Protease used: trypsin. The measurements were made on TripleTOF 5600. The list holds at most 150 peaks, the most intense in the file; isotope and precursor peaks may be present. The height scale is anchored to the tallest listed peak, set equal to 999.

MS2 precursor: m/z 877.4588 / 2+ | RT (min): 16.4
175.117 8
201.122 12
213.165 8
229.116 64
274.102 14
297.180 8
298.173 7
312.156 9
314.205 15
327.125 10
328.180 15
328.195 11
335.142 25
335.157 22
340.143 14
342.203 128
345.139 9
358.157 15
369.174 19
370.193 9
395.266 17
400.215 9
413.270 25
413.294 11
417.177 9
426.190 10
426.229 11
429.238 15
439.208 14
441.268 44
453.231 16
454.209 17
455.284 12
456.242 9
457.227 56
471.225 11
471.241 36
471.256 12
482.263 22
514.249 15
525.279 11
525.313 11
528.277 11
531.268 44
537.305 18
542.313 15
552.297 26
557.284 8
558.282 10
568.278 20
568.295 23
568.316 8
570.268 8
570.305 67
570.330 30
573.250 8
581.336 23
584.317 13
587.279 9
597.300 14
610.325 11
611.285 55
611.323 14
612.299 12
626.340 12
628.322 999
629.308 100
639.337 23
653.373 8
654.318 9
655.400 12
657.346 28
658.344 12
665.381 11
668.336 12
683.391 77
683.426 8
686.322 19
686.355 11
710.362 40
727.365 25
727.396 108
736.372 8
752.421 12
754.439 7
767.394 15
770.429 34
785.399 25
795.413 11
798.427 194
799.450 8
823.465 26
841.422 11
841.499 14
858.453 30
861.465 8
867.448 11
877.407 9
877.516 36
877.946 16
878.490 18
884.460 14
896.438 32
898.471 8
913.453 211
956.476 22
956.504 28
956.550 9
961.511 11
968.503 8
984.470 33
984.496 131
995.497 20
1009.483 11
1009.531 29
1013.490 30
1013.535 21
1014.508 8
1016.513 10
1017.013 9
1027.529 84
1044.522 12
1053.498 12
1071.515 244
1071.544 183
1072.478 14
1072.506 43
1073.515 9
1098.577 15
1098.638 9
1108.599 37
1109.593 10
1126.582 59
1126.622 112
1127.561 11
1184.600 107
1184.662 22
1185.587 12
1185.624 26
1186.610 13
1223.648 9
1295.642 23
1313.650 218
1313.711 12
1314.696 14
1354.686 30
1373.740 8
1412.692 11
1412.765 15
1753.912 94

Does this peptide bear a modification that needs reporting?
Yes, the peptide carries carbamidomethylation on C15.

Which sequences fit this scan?
LDLVEISADAVPPVC[Carbamidomethyl]R
P(correct): 99%

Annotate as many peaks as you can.
| m/z | ion |
|---|---|
| 628.322 | y5 |
| 1071.515 | y10 |
| 1313.650 | y12 |
| 913.453 | y8 |
| 798.427 | y7 |
| 984.496 | y9 |
| 342.203 | b3 |
| 727.396 | y6 |
| 1184.600 | y11 |
| 1753.912 | precursor |
| 1027.529 | b10 |
| 683.391 | b6 |
| 570.305 | b5 |
| 229.116 | b2 |
| 1126.582 | b11 |
| 457.227 | y8^2+ |
| 611.285 | y5-17 |
| 531.268 | y4 |
| 441.268 | b4 |
| 710.362 | y6-17 |
| 1108.599 | b11-18 |
| 770.429 | b7 |
| 896.438 | y8-17 |
| 1009.531 | b10-18 |
| 956.504 | b9 |
| 552.297 | b5-18 |
| 823.465 | b8-18 |
| 335.142 | y2 |
| 1295.642 | y12-18 |
| 454.209 | internal-PPVC[Carbamidomethyl] |
| 314.205 | a3 |
| 514.249 | y4-17 |
| 542.313 | a5 |
| 274.102 | internal-SAD |
| 201.122 | a2 |
| 455.284 | internal-LVEI |
| 752.421 | b7-18 |
| 1053.498 | y10-18 |
| 655.400 | a6 |
| 665.381 | b6-18 |
| 1412.692 | y13 |
| 1109.593 | b11-18 isotope |
| 1223.648 | b12 |
| 345.139 | internal-SADA |
| 175.117 | y1 |

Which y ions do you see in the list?
y1, y2, y4, y5, y6, y7, y8, y9, y10, y11, y12 and y13.

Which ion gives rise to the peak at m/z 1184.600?
The ion y11 accounts for m/z 1184.600: the last 11 residues (ISADAVPPVCR), charge 1+.